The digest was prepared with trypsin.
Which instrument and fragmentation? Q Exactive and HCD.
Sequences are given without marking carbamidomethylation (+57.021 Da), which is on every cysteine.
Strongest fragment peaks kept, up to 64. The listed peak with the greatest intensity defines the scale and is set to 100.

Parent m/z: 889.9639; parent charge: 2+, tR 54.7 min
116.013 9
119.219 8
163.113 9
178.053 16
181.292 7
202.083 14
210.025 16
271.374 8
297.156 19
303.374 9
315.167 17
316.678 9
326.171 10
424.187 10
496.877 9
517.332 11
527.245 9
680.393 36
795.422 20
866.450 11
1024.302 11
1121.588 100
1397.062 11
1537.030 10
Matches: {"NSLETLPSAAN[Deamidated]YGSLLK": "90%"}
Formula: C78H127N19O28; Calculated monoisotopic mass: 1777.9098 Da; Share of listed intensity explained: 61%; Stretches of unproven order: N1-S2, E4-L6, P7-A9, G13-K17
Assignments: 517.332: y5, 680.393: y6, 795.422: y7, 866.450: y8, 1121.588: y11, 202.083: b2, 315.167: b3, 297.156: b3-H2O, 527.245: b5-H2O